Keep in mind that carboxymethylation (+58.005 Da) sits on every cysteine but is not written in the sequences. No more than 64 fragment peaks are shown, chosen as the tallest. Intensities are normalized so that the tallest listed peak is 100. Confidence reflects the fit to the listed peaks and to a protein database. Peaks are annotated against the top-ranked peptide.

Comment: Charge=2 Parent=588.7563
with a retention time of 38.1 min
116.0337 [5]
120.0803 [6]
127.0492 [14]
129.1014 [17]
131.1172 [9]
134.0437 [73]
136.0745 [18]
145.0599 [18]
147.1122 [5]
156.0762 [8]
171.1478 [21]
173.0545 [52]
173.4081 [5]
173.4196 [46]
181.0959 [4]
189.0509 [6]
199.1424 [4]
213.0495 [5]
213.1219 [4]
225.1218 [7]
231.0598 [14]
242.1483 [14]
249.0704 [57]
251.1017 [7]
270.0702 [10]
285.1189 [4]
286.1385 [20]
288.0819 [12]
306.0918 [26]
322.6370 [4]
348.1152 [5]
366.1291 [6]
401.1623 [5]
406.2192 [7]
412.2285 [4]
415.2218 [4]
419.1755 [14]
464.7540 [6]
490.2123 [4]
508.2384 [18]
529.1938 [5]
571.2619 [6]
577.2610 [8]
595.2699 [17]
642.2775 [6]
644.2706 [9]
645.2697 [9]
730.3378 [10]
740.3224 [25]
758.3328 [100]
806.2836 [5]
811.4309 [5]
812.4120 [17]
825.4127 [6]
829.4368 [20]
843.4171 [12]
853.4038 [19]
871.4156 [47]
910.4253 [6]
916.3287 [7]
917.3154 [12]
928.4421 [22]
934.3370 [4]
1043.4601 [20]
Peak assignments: y1-H2O at 116.0337 | y1 at 134.0437 | Imm-Y at 136.0745 | int(GD-CO) at 145.0599 | int(GD) at 173.0545 | b2-NH3 at 213.1219 | y2-H2O at 231.0598 | y2 at 249.0704 | int(SY) at 251.1017 | int(LGD) at 286.1385 | y3-H2O at 288.0819 | y3 at 306.0918 | int(YDS-H2O) at 348.1152 | int(YDS) at 366.1291 | y4-H2O at 401.1623 | y4 at 419.1755 | b4 at 508.2384 | int(YDSY) at 529.1938 | b5-H2O at 577.2610 | b5 at 595.2699 | a6 at 730.3378 | b6-H2O at 740.3224 | b6 at 758.3328 | a7 at 843.4171 | b7-H2O at 853.4038 | b7 at 871.4156 | b8-H2O at 910.4253 | b8 at 928.4421 | b9 at 1043.4601
Top candidate: KTYDSYLGDD (prob. 99%)
Molecular formula: C51H73N11O21
Precursor error: -0.2 ppm
Share of listed intensity explained: 67%
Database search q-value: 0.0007
Source protein: Serotransferrin (TF, Q29443)
Taxon: Bos taurus
Termini: one end was not made by the enzyme
Residues the ladder does not order: K1-D4

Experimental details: The sample was obtained from Homo sapiens. Sample conditions: strain: adipose-derived mesenchymal stromal cells; material: conditioned medium; treatment: none (resting); extract: proteins retained on 3 kDa filter. Protease used: trypsin. Recorded on Orbitrap Fusion.